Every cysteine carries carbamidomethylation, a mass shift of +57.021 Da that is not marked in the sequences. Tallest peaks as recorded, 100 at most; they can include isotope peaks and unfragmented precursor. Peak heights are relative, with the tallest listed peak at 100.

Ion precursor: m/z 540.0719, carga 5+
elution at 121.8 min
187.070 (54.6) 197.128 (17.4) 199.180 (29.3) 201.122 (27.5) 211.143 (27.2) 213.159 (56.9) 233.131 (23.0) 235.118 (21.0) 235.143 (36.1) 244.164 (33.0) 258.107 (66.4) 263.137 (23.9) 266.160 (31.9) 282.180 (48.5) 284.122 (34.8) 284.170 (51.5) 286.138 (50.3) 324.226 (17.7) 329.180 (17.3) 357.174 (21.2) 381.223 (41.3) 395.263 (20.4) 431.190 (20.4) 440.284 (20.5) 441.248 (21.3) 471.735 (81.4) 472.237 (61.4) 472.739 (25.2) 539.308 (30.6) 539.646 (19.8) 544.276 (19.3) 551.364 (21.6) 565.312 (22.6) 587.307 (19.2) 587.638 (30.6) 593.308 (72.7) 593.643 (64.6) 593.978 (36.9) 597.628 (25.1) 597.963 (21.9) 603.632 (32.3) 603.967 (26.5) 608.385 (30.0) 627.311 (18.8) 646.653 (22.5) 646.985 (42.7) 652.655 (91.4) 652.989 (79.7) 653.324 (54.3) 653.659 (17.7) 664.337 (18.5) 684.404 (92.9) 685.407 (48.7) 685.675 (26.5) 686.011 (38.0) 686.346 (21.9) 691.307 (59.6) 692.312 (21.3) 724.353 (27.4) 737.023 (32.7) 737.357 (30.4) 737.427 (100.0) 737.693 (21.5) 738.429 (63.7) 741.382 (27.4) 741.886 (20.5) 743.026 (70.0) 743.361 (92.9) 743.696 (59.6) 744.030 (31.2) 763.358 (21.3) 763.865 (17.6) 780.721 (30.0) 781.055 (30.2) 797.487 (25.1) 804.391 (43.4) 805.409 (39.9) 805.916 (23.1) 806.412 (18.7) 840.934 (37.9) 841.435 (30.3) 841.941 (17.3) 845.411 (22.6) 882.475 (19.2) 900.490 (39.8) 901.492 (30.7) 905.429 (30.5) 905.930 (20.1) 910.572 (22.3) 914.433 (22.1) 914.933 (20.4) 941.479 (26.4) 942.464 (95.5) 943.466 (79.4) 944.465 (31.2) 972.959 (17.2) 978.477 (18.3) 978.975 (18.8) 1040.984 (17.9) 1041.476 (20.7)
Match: AGEVLGDVFEVSTIRREDYEFHK
Est. probability: 90%
Alternatives: n/a
Modifications: none; Elemental formula: C120H182N32O39; Calculated monoisotopic mass: 2695.3242 Da; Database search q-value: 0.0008; Residues whose order the peaks leave open: A1-E3, G6-D7, E10-F21, H22-K23
Matched peaks: 258.107 is b(3); 266.160 is y(2)-H2O; 284.170 is y(2); 329.180 is a(4); 357.174 is b(4); 603.632 is y(14)(3+); 603.967 is y(14)(3+) iso1; 652.655 is y(15)(3+); 652.989 is y(15)(3+) iso1; 653.324 is y(15)(3+) iso2; 653.659 is y(15)(3+) iso3; 685.675 is y(16)(3+); 686.011 is y(16)(3+) iso1; 686.346 is y(16)(3+) iso2; 743.026 is y(18)(3+); 743.361 is y(18)(3+) iso1; 743.696 is y(18)(3+) iso2; 744.030 is y(18)(3+) iso3; 780.721 is y(19)(3+); 781.055 is y(19)(3+) iso1; 978.477 is y(15)(2+); 978.975 is y(15)(2+) iso1
Likely co-fragmented peptide: LRLPAGEYVIVPSTFEPHK (4+, m/z 539.05): 381.223 is y(3); 551.364 is b(5); 608.385 is b(6); 737.427 is b(7); 845.411 is y(7); 900.490 is b(8); 942.464 is y(8)

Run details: The biological source of the sample is Sparus aurata. Sample conditions: material: skin mucus; treatment: hypoxia. Protease for the digest: trypsin. The instrument was Q Exactive.